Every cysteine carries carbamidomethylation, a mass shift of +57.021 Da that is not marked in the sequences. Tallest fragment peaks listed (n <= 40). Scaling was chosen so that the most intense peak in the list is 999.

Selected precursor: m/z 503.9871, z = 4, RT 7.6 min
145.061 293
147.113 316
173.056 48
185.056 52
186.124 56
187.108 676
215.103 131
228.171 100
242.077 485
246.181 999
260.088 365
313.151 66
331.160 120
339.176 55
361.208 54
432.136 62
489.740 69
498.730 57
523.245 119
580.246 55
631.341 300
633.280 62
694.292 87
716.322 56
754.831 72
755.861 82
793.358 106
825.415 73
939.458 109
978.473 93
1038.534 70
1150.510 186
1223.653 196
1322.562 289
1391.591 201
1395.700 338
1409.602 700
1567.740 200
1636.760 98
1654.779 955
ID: GSDVSGDGDGKVNGHGGGVDVK
ID confidence: 0.99
Alternatives: nothing close
Modifications: none
Molecular formula: C80H129N27O34
Calculated mass: 2011.9195 Da
Matched intensity: 72%
Protein match: BTB domain-containing protein (SMACR_07310, A0A8S8ZHR1)
Position in protein: 1529-1550
Precursor neutral mass: 2011.919 Da
Order taken from the database: G1-S2, G8-D9, G10-K11, G14-H15, G16-V19
Fragment annotation: y2 at 246.181; y18 at 1654.779; internal VS at 187.108; b3-H2O at 242.077; b3 at 260.088; y15 at 1395.700; y1 at 147.113; y7 at 631.341; b2 at 145.061; y17 at 1567.740; y13 at 1223.653; internal DV at 215.103; y17^3+ at 523.245; y10 at 939.458; y2-H2O at 228.171; y18-H2O at 1636.760; y16^2+ at 755.861; y9 at 825.415; y11 at 1038.534; internal GK at 186.124; y3 at 361.208; internal GD at 173.056

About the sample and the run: organism=Sordaria macrospora. The sample: strain: R19027 (wild type); genotype: wild type; genome: PRJNA391581; material: mycelium; time: 7 days; medium: BMM liquid medium; method: trypsin digestion, pH 8. The peptides come from proteins digested with trypsin.